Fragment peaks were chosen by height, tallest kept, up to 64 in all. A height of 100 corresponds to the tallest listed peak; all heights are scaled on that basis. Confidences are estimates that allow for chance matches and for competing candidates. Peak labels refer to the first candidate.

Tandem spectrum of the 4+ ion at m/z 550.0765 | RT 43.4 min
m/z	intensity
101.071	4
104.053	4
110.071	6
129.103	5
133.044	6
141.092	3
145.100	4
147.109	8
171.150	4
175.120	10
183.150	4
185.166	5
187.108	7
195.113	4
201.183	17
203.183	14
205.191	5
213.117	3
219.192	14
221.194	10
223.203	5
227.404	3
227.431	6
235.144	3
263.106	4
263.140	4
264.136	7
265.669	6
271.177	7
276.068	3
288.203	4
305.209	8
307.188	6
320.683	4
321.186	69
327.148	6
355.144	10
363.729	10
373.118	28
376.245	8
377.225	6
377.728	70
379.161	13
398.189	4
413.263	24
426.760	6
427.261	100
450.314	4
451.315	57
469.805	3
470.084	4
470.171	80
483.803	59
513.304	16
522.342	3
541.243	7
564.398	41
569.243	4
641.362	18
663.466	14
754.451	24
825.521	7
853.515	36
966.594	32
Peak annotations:
451.315 → y1 +K(+304.21)
564.398 → y2 +I
663.466 → y3 +V
376.245 → b1 +(+304.21)-A
513.304 → b2 +H
641.362 → b3 +Q
321.186 → b3++
754.451 → b4 +L
377.728 → b4++
853.515 → b5 +V
427.261 → b5++
966.594 → b6 +L
483.803 → b6++
825.521 → a5
195.113 → int PP
470.171 → int PPC(+57.02)D
101.071 → Imm-Q
110.071 → Imm-H
133.044 → Imm-C(cam)
305.209 → whole tag
Peptide matches:
#1 (+304.21)-AHQLVLPPC(+57.02)DVVIK(+304.21)	99%
Modifications: an iTRAQ 8-plex tag on the N-terminus, carbamidomethylation on C9 and an iTRAQ 8-plex tag on K14; Formula: C86[13C]14H169N25[15N]2O25S; Mass error: -6.6 ppm; Matched intensity: 68%; Bonds covered: 9 of 13; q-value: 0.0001; Stretches of unproven order: P7-V11

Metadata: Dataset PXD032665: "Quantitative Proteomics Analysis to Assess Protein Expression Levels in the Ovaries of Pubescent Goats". Sample: Capra hircus. Sample details: strain: Anhui white goat; material: ovary; itraq mix: prepubertal and pubertal ovaries. Proteins were proteolysed with trypsin. The instrument was Q Exactive HF.